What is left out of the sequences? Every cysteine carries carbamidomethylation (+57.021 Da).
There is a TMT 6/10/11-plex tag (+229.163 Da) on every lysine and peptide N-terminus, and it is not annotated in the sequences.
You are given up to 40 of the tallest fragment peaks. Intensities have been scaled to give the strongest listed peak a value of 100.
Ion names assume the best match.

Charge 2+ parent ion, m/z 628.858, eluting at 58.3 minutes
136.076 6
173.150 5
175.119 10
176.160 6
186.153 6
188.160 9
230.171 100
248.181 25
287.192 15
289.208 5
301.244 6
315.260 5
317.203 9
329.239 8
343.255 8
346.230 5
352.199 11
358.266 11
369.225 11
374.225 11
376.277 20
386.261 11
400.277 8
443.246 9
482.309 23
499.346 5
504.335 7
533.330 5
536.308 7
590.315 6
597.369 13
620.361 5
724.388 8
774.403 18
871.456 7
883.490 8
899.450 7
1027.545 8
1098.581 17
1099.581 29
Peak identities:
376.277 → y1
536.308 → y2
724.388 → y4
871.456 → y5
287.192 → b1
386.261 → b2
533.330 → b3
620.361 → b4
358.266 → a2
230.171 → whole tag
Potential peptides:
1. GVFSTCK - high, 99%
PTMs: only the fixed ones; Molecular formula: C50[13C]8H95N11[15N]2O15S; Monoisotopic mass: 1255.7000 Da; Bond coverage: 6 of 6; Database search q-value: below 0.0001; From protein: N-alpha-acetyltransferase 25, NatB auxiliary subunit (Naa25, Q8BWZ3); Residues: 814-820; Species: Mus musculus; Neutral mass: 1255.701 Da

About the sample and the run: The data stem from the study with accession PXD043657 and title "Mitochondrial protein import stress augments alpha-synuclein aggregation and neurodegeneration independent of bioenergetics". Sample organism: Mus musculus. Recorded for this sample: material: spinal cord, Triton X-100 insoluble fraction; extract: 0.5% Triton X-100 insoluble fraction. The protease here was trypsin. Instrument = Orbitrap Fusion Lumos.